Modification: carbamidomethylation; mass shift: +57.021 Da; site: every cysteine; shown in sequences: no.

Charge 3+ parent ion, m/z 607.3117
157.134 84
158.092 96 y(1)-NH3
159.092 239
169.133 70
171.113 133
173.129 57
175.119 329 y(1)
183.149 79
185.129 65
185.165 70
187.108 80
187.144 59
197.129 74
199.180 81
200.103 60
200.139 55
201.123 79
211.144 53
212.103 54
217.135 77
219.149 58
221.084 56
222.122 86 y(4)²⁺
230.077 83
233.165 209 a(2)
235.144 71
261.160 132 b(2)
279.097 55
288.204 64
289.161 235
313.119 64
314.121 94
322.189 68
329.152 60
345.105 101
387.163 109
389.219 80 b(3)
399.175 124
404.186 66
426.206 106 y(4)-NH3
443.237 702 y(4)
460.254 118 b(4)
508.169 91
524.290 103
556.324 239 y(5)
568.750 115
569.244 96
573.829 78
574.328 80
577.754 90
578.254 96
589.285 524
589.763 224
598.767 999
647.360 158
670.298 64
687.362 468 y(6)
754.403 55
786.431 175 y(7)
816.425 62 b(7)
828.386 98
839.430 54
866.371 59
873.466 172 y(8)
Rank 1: FLQAIENMSVMLPNGR
Probability correct: 0.99
Alternative assignments: none close
Modified residues: none
Chemical formula: C79H130N22O23S2
Monoisotopic mass: 1818.9121 Da
Precursor error: +0.7 ppm
Intensity explained: 34%
Cleavages seen: 10 of 15
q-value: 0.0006
Neutral mass: 1818.913 Da

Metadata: Taxonomy: Bombyx mori. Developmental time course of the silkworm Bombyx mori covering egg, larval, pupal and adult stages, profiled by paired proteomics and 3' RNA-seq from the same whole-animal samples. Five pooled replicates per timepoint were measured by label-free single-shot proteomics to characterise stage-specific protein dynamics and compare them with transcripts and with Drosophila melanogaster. Protein digestion was performed with trypsin. The measurements used Orbitrap Exploris 480 as the mass spectrometer and HCD for fragmentation.